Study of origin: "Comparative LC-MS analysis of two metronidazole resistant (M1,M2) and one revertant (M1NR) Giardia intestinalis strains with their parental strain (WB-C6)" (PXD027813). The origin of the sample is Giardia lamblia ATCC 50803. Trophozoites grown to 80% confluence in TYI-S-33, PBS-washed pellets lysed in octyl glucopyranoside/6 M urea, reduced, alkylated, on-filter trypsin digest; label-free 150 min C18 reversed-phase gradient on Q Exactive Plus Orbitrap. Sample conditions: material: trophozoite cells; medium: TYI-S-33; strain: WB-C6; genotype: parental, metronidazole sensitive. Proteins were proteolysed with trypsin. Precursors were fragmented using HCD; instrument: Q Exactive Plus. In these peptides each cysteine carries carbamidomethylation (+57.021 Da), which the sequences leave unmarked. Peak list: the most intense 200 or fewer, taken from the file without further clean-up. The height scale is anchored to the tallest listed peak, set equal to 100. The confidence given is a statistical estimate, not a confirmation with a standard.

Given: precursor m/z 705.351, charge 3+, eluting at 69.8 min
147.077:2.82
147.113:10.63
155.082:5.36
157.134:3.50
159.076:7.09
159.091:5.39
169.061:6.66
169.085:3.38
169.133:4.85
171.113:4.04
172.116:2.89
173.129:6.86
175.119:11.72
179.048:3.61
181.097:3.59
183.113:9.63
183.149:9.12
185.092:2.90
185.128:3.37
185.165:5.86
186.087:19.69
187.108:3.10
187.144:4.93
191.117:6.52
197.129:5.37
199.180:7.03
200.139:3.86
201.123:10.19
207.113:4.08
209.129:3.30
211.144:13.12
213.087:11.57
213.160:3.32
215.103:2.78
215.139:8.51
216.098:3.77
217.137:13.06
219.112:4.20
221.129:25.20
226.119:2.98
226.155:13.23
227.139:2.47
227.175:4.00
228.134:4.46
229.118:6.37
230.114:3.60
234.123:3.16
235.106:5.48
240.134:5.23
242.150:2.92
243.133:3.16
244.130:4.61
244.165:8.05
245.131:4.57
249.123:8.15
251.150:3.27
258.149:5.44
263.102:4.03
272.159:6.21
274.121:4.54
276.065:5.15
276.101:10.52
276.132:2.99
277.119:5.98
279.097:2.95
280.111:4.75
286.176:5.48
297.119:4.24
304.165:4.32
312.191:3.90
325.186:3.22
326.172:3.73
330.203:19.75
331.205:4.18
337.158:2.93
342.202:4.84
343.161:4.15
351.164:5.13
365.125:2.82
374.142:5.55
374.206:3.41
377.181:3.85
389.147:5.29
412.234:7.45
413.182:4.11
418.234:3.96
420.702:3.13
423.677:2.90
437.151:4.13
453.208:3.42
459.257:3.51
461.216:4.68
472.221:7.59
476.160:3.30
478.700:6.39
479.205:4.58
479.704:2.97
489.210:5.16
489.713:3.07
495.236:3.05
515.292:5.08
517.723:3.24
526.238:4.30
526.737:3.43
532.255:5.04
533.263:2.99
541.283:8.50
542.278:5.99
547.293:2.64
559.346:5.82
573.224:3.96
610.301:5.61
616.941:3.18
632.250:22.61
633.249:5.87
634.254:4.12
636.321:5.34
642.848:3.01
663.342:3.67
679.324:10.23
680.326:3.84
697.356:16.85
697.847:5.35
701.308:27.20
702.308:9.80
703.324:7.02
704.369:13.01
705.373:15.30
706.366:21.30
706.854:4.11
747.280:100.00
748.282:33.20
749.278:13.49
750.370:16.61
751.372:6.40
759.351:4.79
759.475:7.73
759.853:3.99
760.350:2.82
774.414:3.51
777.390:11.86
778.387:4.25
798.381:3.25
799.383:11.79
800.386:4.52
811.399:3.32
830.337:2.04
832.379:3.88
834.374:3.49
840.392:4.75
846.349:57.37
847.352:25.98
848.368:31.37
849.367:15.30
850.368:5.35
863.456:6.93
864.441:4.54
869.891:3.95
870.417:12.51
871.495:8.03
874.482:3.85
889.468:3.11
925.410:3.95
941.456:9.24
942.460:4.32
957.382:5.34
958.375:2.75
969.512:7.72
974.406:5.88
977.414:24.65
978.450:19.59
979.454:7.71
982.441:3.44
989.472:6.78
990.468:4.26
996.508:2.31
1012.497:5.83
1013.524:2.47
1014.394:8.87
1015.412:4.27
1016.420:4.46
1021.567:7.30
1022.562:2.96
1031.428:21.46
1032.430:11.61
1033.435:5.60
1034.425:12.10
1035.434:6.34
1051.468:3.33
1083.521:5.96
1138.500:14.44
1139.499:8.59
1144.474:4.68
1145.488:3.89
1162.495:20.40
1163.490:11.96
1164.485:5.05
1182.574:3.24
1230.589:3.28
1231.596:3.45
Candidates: {"LHSDPLNPDLAAAYTSATEK": "fairly confident"}
PTMs: none
Matched intensity: 7%
Bonds covered: 11 of 19
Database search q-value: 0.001
From protein: Dynein intermediate chain (GL50803_0033218, A8BM39)
Organism: Giardia intestinalis
Residues whose order the peaks leave open: L1-H2, S3-D4, P5-L6, P8-D9, T15-E19
Fragment matches:
147.11 y1
251.15 b2
453.21 b4
495.24 b9++
532.26 b5-H2O
533.26 b5-H2O 13C
636.32 y6
663.34 b6
777.39 b7
778.39 b7 13C
799.38 y7
800.39 y7 13C
870.42 y8
941.46 y9
942.46 y9 13C
989.47 b9
990.47 b9 13C
1012.50 y10